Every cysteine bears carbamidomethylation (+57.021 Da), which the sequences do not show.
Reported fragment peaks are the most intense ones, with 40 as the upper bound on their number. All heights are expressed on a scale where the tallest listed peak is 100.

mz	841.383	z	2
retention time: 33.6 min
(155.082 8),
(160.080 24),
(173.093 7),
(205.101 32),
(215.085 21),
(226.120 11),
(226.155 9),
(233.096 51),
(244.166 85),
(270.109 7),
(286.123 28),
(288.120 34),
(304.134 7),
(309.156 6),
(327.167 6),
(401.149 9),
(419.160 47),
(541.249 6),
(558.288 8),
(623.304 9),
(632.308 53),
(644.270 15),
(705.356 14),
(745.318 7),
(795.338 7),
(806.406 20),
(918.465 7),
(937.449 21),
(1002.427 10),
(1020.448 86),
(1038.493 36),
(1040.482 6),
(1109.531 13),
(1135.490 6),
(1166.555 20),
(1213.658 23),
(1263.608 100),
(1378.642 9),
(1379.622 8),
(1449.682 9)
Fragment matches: 244.166 (y2), 558.288 (y5), 705.356 (y6), 806.406 (y7), 937.449 (y8), 1038.493 (y9), 1109.531 (y10), 1166.555 (y11), 1263.608 (y12), 632.308 (y12^2), 1378.642 (y13), 1449.682 (y14), 233.096 (b2), 304.134 (b3), 419.160 (b4), 644.270 (b7), 745.318 (b8), 226.155 (y2-H2O), 623.304 (y12-H2O^2), 215.085 (b2-H2O), 286.123 (b3-H2O), 401.149 (b4-H2O), 205.101 (a2), 155.082 (PG internal), 173.093 (TA internal), 226.120 (PGA internal), 270.109 (DPG internal), 288.120 (TAD internal), 327.167 (PGAT internal)
Putative peptide: MTADPGATMTFQADPK
Match probability: 99%
Also possible: none close
PTMs: none
Elemental formula: C71H112N18O25S2
Calculated mass: 1680.7487 Da
Matched intensity: 79%
Protein match: Meiotic recombination protein DMC1/LIM15 homolog (DMC1, Q14565)
Residues: 270-285
Protein's organism: Homo sapiens
Precursor neutral mass: 1680.751 Da
Stretches of unproven order: M1-T2, Q12-D14, P15-K16

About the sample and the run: Organism of origin: Homo sapiens. MS/MS fragmentation: HCD.